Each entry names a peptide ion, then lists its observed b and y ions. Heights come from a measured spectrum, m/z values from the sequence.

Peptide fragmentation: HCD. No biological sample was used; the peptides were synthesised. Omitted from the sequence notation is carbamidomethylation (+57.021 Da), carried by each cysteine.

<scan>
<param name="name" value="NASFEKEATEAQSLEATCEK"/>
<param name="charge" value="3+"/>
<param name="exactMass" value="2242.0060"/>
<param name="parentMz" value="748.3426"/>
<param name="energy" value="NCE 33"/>
<mz>147.113 186.087 269.121 273.119 276.155 436.186 537.234 554.251 608.271 697.315 737.313 806.368 850.398 877.405 904.421 937.430 978.453 1029.470 1065.488 1107.495 1136.525 1178.532 1265.568</mz>
<relInt>17.0 65.0 7.0 12.0 12.0 52.0 48.0 6.0 70.0 5.0 100.0 6.0 55.0 22.0 6.0 98.0 12.0 5.0 21.0 14.0 13.0 12.0 4.0</relInt>
<assignment>"y(1)" "b(2)" "y(4) 2+" "b(3)" "y(2)" "y(3)" "y(4)" "b(10) 2+" "y(5)" "b(13) 2+" "y(6)" "b(7)" "y(7)" "b(8)" "b(17) 2+" "y(8)" "b(9)" "y(18) 2+" "y(9)" "b(10)" "y(10)" "b(11)" "y(11)"</assignment>
</scan>

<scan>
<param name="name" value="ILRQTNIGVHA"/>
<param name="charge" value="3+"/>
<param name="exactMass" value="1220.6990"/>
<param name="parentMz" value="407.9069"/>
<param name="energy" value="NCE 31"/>
<mz>227.114 227.175 248.648 256.171 326.182 363.716 383.204 383.277 420.259 496.288 498.273 511.335 554.815 610.331 612.383 726.426</mz>
<relInt>100.0 8.0 3.0 3.0 7.0 5.0 59.0 8.0 3.0 23.0 26.0 7.0 47.0 4.0 11.0 39.0</relInt>
<assignment>"y(2)" "b(2)" "y(5) 2+" "b(4) 2+" "y(3)" "b(6) 2+" "y(4)" "b(3)" "b(7) 2+" "y(5)" "y(9) 2+" "b(4)" "y(10) 2+" "y(6)" "b(5)" "b(6)"</assignment>
</scan>

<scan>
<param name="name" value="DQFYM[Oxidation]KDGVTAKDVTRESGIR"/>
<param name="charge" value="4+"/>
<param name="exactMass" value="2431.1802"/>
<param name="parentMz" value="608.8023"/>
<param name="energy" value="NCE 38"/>
<mz>175.119 244.093 288.203 387.551 391.161 409.728 432.257 444.913 459.262 496.942 516.775 535.285 554.225 561.299 577.983 580.823 616.341 626.995 666.865 681.349 716.399 730.372 744.910 802.424 866.471 917.516 1001.403</mz>
<relInt>66.7 84.1 3.2 6.3 14.3 3.2 14.3 12.7 58.7 7.9 50.8 7.9 6.3 6.3 14.3 39.7 54.0 22.2 100.0 9.5 14.3 11.1 77.8 81.0 36.5 4.8 4.8</relInt>
<assignment>"y(1)" "b(2)" "y(2)" "y(10) 3+" "b(3)" "y(7) 2+" "y(4)" "y(12) 3+" "y(8) 2+" "y(14) 3+" "y(9) 2+" "y(15) 3+" "b(4)" "y(5)" "y(16) 3+" "y(10) 2+" "y(11) 2+" "y(17) 3+" "y(12) 2+" "y(18) 3+" "y(13) 2+" "y(19) 3+" "y(14) 2+" "y(15) 2+" "y(16) 2+" "y(8)" "b(8)"</assignment>
</scan>

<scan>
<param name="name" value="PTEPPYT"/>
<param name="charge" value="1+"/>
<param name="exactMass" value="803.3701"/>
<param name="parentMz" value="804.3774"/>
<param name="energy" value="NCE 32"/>
<mz>199.108 283.129 328.150 380.182 425.203 477.234 522.256 685.319</mz>
<relInt>4.0 4.0 6.0 18.0 5.0 100.0 1.0 3.0</relInt>
<assignment>"b(2)" "y(2)" "b(3)" "y(3)" "b(4)" "y(4)" "b(5)" "b(6)"</assignment>
</scan>

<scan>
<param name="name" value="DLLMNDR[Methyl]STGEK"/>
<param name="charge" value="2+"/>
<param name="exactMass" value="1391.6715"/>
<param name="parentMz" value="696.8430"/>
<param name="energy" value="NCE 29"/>
<mz>147.113 229.118 276.155 333.177 342.202 434.225 460.725 473.243 521.257 526.245 582.788 639.330 691.373 806.400 872.429 920.443 959.461 1051.484 1060.509 1117.531 1164.568 1246.573</mz>
<relInt>27.0 84.0 4.0 21.0 56.0 4.0 8.0 7.0 7.0 40.0 100.0 92.0 30.0 12.0 3.0 60.0 7.0 92.0 13.0 17.0 39.0 57.0</relInt>
<assignment>"y(1)" "b(2)" "y(2)" "y(3)" "b(3)" "y(4)" "y(8) 2+" "b(4)" "y(5)" "y(9) 2+" "y(10) 2+" "y(11) 2+" "y(6)" "y(7)" "b(7)" "y(8)" "b(8)" "y(9)" "b(9)" "b(10)" "y(10)" "b(11)"</assignment>
</scan>

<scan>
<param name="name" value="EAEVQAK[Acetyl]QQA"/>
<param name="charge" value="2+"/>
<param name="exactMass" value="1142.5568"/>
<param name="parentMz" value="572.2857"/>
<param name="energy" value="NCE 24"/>
<mz>201.087 218.114 330.130 346.172 399.703 429.198 463.733 472.246 516.278 527.762 557.257 587.315 628.294 715.373 798.399 814.442 926.458</mz>
<relInt>70.0 77.0 100.0 67.0 30.0 55.0 32.0 22.0 64.0 28.0 57.0 62.0 60.0 54.0 83.0 20.0 52.0</relInt>
<assignment>"b(2)" "y(2)" "b(3)" "y(3)" "b(7) 2+" "b(4)" "b(8) 2+" "y(8) 2+" "y(4)" "b(9) 2+" "b(5)" "y(5)" "b(6)" "y(6)" "b(7)" "y(7)" "b(8)"</assignment>
</scan>

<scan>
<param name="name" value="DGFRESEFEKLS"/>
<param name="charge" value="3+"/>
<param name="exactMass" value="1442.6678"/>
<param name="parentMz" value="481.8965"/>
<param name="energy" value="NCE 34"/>
<mz>106.050 173.056 219.134 238.616 303.138 312.174 320.124 346.654 347.229 411.175 476.225 476.271 562.783 605.268 623.340 664.828 669.820 692.300 752.383 821.342 839.415 968.411 1097.453</mz>
<relInt>63.0 50.0 31.0 5.0 4.0 57.0 22.0 8.0 100.0 5.0 22.0 78.0 16.0 27.0 76.0 12.0 9.0 50.0 19.0 65.0 10.0 6.0 11.0</relInt>
<assignment>"y(1)" "b(2)" "y(2)" "b(4) 2+" "b(5) 2+" "y(5) 2+" "b(3)" "b(6) 2+" "y(3)" "b(7) 2+" "b(4)" "y(4)" "y(9) 2+" "b(5)" "y(5)" "y(11) 2+" "b(11) 2+" "b(6)" "y(6)" "b(7)" "y(7)" "b(8)" "b(9)"</assignment>
</scan>

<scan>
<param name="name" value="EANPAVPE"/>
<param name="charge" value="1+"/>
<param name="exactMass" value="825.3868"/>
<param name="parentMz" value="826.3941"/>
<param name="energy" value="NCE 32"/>
<mz>245.113 315.130 344.182 412.183 483.220 582.288</mz>
<relInt>54.0 47.0 25.0 18.0 100.0 87.0</relInt>
<assignment>"y(2)" "b(3)" "y(3)" "b(4)" "b(5)" "b(6)"</assignment>
</scan>

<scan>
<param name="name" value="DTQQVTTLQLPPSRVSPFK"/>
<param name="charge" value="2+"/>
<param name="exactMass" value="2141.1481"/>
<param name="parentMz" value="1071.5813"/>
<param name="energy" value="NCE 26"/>
<mz>391.234 1014.068 1014.573 1128.589</mz>
<relInt>11.1 22.2 100.0 22.2</relInt>
<assignment>"y(3)" "y(18) 2+" "y(9)" "b(10)"</assignment>
</scan>

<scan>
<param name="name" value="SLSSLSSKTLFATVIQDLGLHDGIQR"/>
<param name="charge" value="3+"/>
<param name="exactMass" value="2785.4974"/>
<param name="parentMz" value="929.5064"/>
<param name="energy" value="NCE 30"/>
<mz>175.119 201.123 288.155 303.178 363.188 375.187 419.730 448.241 473.283 488.271 504.783 562.296 576.319 588.310 611.838 626.326 662.361 682.868 725.369 732.402 782.926 790.430 818.444 838.453 889.980 891.478 891.979 895.474 948.521 999.044 1004.562 1008.559 1063.092 1106.608 1123.585 1150.124 1151.631 1186.129 1206.666 1222.668 1250.182 1251.644 1293.698 1306.700 1323.715 1364.728 1422.784 1463.797 1564.844</mz>
<relInt>29.4 52.9 20.6 17.7 29.4 17.7 11.8 29.4 82.4 11.8 41.2 11.8 11.8 50.0 8.8 26.5 20.6 29.4 76.5 11.8 11.8 8.8 20.6 29.4 2.9 14.7 17.7 100.0 8.8 23.5 32.3 50.0 11.8 23.5 70.6 29.4 26.5 8.8 5.9 20.6 5.9 79.4 20.6 14.7 11.8 50.0 14.7 14.7 8.8</relInt>
<assignment>"y(1)" "b(2)" "b(3)" "y(2)" "y(6) 2+" "b(4)" "y(7) 2+" "y(8) 2+" "y(4)" "b(5)" "y(9) 2+" "y(10) 2+" "b(11) 2+" "y(5)" "b(12) 2+" "y(11) 2+" "b(13) 2+" "y(12) 2+" "y(6)" "y(13) 2+" "y(14) 2+" "b(8)" "y(15) 2+" "y(7)" "b(17) 2+" "b(9)" "y(16) 2+" "y(8)" "y(17) 2+" "y(18) 2+" "b(10)" "y(9)" "y(19) 2+" "y(20) 2+" "y(10)" "y(21) 2+" "b(11)" "b(23) 2+" "y(22) 2+" "b(12)" "y(23) 2+" "y(11)" "y(24) 2+" "b(25) 2+" "b(13)" "y(12)" "b(14)" "y(13)" "y(14)"</assignment>
</scan>